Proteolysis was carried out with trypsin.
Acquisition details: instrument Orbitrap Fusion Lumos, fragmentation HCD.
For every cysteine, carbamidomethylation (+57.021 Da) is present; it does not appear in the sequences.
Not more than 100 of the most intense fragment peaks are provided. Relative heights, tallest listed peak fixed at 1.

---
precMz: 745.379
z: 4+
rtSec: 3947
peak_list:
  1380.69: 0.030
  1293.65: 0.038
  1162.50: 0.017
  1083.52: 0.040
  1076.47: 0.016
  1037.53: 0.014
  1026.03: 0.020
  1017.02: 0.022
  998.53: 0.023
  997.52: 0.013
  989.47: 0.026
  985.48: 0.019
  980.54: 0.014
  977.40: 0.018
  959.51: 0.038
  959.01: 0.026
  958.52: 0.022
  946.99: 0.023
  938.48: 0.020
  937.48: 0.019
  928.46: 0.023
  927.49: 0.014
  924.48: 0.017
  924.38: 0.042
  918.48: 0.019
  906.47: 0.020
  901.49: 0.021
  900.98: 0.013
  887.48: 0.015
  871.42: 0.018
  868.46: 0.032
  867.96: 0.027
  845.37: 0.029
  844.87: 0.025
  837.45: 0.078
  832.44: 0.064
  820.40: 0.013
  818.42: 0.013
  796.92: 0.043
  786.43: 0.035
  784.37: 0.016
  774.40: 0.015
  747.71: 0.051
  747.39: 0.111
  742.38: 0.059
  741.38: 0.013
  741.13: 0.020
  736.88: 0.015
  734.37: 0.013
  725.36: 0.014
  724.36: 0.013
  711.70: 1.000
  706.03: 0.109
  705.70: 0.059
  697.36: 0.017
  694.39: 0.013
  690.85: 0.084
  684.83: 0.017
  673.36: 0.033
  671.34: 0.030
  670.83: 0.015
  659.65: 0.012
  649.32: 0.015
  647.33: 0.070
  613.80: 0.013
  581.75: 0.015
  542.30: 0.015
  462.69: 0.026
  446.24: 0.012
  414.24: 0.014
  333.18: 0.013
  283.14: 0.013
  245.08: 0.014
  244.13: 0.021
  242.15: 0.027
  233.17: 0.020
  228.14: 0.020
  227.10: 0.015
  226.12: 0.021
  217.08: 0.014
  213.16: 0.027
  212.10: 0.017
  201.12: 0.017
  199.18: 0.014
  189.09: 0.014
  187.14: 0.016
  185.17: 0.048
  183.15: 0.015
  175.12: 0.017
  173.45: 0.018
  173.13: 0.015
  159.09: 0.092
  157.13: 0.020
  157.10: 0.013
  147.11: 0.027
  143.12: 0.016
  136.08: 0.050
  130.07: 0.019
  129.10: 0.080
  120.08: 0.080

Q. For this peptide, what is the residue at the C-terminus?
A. K, that is, lysine.

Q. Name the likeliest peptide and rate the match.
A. DGKLQEAWGTGTAAVISPIGELCYKGEK
Assignment confidence: 0.98

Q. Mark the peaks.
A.
| m/z | ion |
|---|---|
| 129.10 | y1-H2O |
| 136.08 | imm(Y) |
| 147.11 | y1 |
| 159.09 | imm(W) |
| 226.12 | TAA-H2O internal |
| 242.15 | AAV internal |
| 244.13 | TAA internal |
| 283.14 | b3-H2O |
| 333.18 | y3 |
| 414.24 | b4 |
| 542.30 | b5 |
| 613.80 | b12-H2O^2 |
| 647.33 | y11^2 |
| 649.32 | b13-H2O^2 |
| 671.34 | b6 |
| 684.83 | b14-H2O^2 |
| 690.85 | y12^2 |
| 724.36 | b7-H2O |
| 734.37 | b15-H2O^2 |
| 741.13 | parent-NH3^4 |
| 741.38 | parent-NH3^4 isotope |
| 742.38 | b7 |
| 747.39 | y13^2 |
| 784.37 | y6 |
| 796.92 | y14^2 |
| 832.44 | y15^2 |
| 867.96 | y16^2 |
| 868.46 | y16^2 isotope |
| 918.48 | y17^2 |
| 928.46 | b8 |
| 938.48 | y18-NH3^2 |
| 946.99 | y18^2 |
| 985.48 | b9 |
| 997.52 | y19^2 |
| 1017.02 | y20-H2O^2 |
| 1026.03 | y20^2 |
| 1083.52 | y9 |
| 1293.65 | y11 |
| 1380.69 | y12 |

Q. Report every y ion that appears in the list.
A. y1, y3, y6, y9, y11, y12, y13, y14, y15, y16, y17, y18, y19 and y20.

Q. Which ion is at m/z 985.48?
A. m/z 985.48 is assigned as b9, that is, the first 9 residues (DGKLQEAWG), charge 1+.

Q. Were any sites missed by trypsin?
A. After K3 and K25; 2 in total.

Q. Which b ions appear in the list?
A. b4, b5, b6, b7, b8 and b9.